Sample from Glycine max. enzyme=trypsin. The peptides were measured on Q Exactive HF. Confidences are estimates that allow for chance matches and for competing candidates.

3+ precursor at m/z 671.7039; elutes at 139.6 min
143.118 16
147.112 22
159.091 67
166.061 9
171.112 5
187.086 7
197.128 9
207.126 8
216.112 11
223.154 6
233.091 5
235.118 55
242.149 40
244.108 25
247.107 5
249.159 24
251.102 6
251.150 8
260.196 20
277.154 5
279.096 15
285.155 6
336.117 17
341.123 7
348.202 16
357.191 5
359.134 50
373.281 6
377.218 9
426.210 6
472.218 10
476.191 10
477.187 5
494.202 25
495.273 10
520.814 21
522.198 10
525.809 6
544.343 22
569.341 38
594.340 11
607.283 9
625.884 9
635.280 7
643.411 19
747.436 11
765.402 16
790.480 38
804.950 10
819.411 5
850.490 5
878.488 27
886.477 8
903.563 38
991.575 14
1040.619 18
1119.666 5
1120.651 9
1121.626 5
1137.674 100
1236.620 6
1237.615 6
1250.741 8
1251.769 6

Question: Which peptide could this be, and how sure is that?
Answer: AGLYDGWLPHLFVGNLLK (almost certain)

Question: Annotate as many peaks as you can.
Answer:
147.112  y1
260.196  y2
373.281  y3
544.343  y5
643.411  y6
790.480  y7
903.563  y8
1040.619  y9
520.814  y9++
1137.674  y10
569.341  y10++
625.884  y11++
747.436  y13++
804.950  y14++
886.477  y15++
242.149  b3
1120.651  y10-NH3
143.118  internal GL-CO
171.112  internal GL
207.126  internal PH-CO
216.112  internal GW-CO
223.154  internal HL-CO
235.118  internal PH
244.108  internal GW
249.159  internal LY-CO
251.102  internal YD-CO
251.150  internal HL
277.154  internal LY
279.096  internal YD
285.155  internal GNL
336.117  internal YDG
348.202  internal LPH
357.191  internal GWL
359.134  internal DGW
472.218  internal DGWL
495.273  internal PHLF
522.198  internal YDGW
594.340  internal PHLFV
159.091  imm W

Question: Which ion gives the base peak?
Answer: At m/z 1137.674 the ion is y10, which denotes the last 10 residues (PHLFVGNLLK), charge 1+.